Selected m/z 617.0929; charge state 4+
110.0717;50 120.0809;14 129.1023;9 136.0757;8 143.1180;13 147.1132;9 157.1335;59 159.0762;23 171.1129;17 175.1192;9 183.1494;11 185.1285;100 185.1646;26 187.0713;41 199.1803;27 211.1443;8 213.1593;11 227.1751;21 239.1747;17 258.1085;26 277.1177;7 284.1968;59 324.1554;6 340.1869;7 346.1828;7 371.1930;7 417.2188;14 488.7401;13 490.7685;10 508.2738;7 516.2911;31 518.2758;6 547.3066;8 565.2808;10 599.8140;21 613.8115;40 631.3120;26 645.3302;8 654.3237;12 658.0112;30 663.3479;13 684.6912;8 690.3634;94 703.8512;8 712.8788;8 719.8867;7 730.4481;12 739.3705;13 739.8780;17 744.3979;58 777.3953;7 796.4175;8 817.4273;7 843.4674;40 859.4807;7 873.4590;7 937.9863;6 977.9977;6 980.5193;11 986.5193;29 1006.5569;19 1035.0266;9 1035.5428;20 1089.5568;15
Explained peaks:
175.1192: y1 +R
346.1828: y3 +GN
417.2188: y4 +A
516.2911: y5 +V
631.3120: y6 +D
744.3979: y7 +L
843.4674: y8 +V
980.5193: y9 +H
490.7685: y9(2+)
547.3066: y10(2+) +L
712.8788: y13(2+) +TTE
873.4590: y16(2+) +LAH
937.9863: y17(2+) +E
986.5193: y18(2+) +P
658.0112: y18(3+)
1035.0266: y19(2+) +P
690.3634: y19(3+)
185.1285: b2 +LA
284.1968: b3 +V
977.9977: y18-17(2+)
157.1335: a2
143.1180: int(AV-28)
171.1129: int(AV)
183.1494: int(LP-28)
185.1646: int(VL-28)
211.1443: int(LP)
213.1593: int(VL)
324.1554: int(PPE)
340.1869: int(PEL)
508.2738: int(PPELA)
645.3302: int(PPELAH)
110.0717: immonium H
Peptide candidates: {"LAVLPPELAHTTELHVLDVAGNR": "99%"}
Molecular formula: C110H181N31O33
Theoretical neutral mass: 2464.3438 Da
Error: -0.5 ppm
Share of listed intensity explained: 63%
Order not shown by the fragments: L1-A2, L8-H10, T11-E13, G21-N22

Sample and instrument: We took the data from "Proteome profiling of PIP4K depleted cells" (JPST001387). Organism of origin: Homo sapiens. Sample conditions: strain: U2OS; material: cells. Protein cleavage by trypsin. Acquisition instrument: Q Exactive.